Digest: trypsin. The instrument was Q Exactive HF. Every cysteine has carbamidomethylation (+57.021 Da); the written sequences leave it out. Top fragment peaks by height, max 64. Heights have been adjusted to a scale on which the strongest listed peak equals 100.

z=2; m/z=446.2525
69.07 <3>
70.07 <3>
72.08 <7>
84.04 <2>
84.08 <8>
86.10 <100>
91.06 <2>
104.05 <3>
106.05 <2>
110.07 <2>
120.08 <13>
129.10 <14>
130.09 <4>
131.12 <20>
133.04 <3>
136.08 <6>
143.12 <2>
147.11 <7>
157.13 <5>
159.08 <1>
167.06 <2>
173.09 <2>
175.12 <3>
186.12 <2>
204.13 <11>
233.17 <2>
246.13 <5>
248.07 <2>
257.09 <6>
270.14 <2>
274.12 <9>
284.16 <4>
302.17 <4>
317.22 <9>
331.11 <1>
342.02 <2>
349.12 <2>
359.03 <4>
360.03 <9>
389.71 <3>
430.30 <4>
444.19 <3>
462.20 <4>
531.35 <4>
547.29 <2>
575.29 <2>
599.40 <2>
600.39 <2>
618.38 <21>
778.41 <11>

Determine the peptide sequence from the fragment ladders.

The precursor, m/z 446.2525 with charge state 2+, has neutral mass 890.490 Da.

Reading the y ions from the C-terminus, with water plus a proton (19.018) as the start:
y1 147.11: +128.09 = K
y2 204.13: +57.02 = G
y3 317.22: +113.09 = L/I
y4 430.30: +113.08 = L/I
y5 531.35: +101.05 = T
y6 618.38: +87.03 = S
y7 778.41: +160.03 = C(+57.02)
Delta (MH+ - last y): 113.09 = L/I

b ions, from the N-terminus, starting at a proton (1.007):
b2 274.12: +273.11 = a gap (could be C(+57.02) + L/I, or S + W, in either order)
b4 462.20: +188.08 = a gap (could be G + M, or S + T, in either order)
b5 575.29: +113.09 = L/I
Beyond the last b ion, up to the whole peptide (MH+, less water): 298.20 = a gap (residues unknown)

The matched peptide reads ICSTLLGK and has a calculated mass of 890.490 Da. Caveat: nothing in these steps tells L from I.

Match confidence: 99%
Fragment matches:
y1	147.11
y2	204.13
y3	317.22
y4	430.30
y5	531.35
y6	618.38
y7	778.41
y7^2+	389.71
b2	274.12
b4	462.20
b5	575.29
y1-18	129.10
y1-17	130.09
y2-18	186.12
b4-18	444.19
a2	246.13
a5	547.29
internal-CS	248.07
internal-STL-18	284.16
internal-STL	302.17
internal-CST-18	331.11
internal-CST	349.12
Imm-K-17	84.08
Imm-L/I	86.10
Imm-C(cam)	133.04